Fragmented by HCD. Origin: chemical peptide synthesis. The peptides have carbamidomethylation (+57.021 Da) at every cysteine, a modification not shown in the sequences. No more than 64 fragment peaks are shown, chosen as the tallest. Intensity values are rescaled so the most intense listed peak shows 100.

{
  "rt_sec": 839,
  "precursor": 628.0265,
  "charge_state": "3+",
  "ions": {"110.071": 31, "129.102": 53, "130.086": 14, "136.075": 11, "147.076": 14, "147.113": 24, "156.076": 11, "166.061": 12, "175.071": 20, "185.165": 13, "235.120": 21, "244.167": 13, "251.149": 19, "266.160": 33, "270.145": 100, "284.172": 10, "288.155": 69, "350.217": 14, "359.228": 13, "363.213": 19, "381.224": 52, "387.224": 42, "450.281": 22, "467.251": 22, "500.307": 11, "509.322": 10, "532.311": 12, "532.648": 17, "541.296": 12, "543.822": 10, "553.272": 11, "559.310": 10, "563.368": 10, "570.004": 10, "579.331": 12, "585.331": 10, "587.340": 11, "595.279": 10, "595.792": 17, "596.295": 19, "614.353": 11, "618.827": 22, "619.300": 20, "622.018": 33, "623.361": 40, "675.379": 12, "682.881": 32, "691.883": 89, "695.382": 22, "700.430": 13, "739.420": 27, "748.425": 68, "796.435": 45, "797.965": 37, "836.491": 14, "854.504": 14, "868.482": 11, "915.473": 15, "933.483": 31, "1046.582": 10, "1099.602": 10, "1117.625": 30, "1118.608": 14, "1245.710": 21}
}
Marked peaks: 110.07 (Imm-H) | 129.10 (y1-H2O+) | 130.09 (y1-NH3+) | 147.08 (a2+) | 147.11 (y1+) | 175.07 (b2+) | 235.12 (internal-PH) | 251.15 (internal-IH) | 266.16 (y2-H2O+) | 270.15 (b3-H2O+) | 284.17 (y2+) | 288.16 (b3+) | 350.22 (internal-VIH) | 359.23 (a4+) | 363.21 (y3-H2O+) | 381.22 (y3+) | 387.22 (b4+) | 450.28 (internal-IHKA) | 467.25 (y8++) | 500.31 (b5+) | 509.32 (y4+) | 532.31 (y14+++) | 532.65 (y14+++ isotope) | 543.82 (b10++) | 559.31 (y10++) | 570.00 (y15+++) | 585.33 (b11-H2O++) | 614.35 (b12-NH3++) | 622.02 (parent-H2O+++) | 623.36 (y11++) | 682.88 (y12-H2O++) | 691.88 (y12++) | 695.38 (y6+) | 739.42 (y13-H2O++) | 748.43 (y13++) | 796.44 (y7+) | 797.97 (y14++) | 836.49 (b8+) | 854.50 (y15++) | 868.48 (b16++) | 915.47 (y8-H2O+) | 933.48 (y8+) | 1046.58 (y9+) | 1099.60 (y10-H2O+) | 1117.63 (y10+) | 1245.71 (y11+)
What it could be:
* SSLVIHKAIHTGEKPHK - 99%
Calculated mass: 1881.0585 Da; Explained intensity: 84%; Bond coverage: 14 of 16